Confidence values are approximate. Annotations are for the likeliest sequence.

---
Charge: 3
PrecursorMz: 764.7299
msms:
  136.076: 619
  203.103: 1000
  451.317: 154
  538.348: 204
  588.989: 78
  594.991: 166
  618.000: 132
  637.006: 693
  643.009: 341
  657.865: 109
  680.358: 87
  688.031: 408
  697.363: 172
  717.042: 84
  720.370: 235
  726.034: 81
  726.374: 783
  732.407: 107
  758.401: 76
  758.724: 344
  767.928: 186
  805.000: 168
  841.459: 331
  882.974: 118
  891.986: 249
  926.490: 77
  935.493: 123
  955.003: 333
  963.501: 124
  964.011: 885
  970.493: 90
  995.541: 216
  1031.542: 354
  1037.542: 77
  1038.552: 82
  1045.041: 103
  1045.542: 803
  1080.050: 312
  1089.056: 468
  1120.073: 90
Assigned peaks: 203.103 = y2 +SP; 732.407 = b7++; 767.928 = b8++ +A; 841.459 = b9++ +F; 891.986 = b10++ +T; 935.493 = b11++ +S; 964.011 = b12++ +G; 1045.542 = b13++ +Y; 1089.056 = b14++ +S; 882.974 = b10-H2O++; 926.490 = b11-H2O++; 955.003 = b12-H2O++; 1080.050 = b14-H2O++; 758.724 = parent-H2O+++; 136.076 = imm. Y
Sequences that fit:
* [+304.2054]-K[+304.2054]M[+15.9949]HEIAEAFTSGYSP (99%)
Modified residues: an iTRAQ 8-plex tag on the N-terminus, an iTRAQ 8-plex tag on K1 and oxidation on M2 | Molecular formula: C88[13C]14H158N24[15N]2O31S | Precursor mass error: -1.7 ppm | Share of listed intensity explained: 54% | Bonds covered: 8 of 14 | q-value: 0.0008 | Residues the ladder does not order: K1-E7

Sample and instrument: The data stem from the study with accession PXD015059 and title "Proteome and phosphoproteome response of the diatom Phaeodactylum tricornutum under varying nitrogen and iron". The sample originates from Phaeodactylum tricornutum. Sample conditions: material: cells. Protein cleavage by trypsin. MS instrument: LTQ Orbitrap Velos.